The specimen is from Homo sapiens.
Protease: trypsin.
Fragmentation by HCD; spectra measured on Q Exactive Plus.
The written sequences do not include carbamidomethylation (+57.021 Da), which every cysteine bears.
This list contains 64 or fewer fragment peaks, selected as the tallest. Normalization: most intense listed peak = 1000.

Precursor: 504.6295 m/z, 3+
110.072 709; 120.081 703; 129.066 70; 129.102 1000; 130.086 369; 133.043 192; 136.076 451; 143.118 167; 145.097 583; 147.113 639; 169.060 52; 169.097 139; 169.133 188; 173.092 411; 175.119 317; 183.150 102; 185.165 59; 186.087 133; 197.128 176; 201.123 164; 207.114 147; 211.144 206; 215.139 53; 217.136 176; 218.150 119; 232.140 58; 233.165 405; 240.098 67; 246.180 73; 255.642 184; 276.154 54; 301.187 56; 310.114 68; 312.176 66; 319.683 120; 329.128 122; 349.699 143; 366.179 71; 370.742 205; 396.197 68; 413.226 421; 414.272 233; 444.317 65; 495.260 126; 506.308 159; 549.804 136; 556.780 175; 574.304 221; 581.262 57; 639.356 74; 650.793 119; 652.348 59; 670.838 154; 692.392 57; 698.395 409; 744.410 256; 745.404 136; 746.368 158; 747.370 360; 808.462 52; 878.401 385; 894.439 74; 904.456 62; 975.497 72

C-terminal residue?
Residue: lysine (K).

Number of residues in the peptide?
Residue count: 13.

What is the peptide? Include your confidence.
KLRQELGICPAVK
P(correct): 99%

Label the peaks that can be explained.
{"129.102": "y1-H2O", "147.113": "y1", "130.086": "y1-NH3", "744.410": "y7", "414.272": "y4", "574.304": "y5", "133.043": "Imm-C(cam)", "549.804": "b9^2", "319.683": "b5-NH3^2", "246.180": "y2", "692.392": "y12^2", "808.462": "b7-NH3"}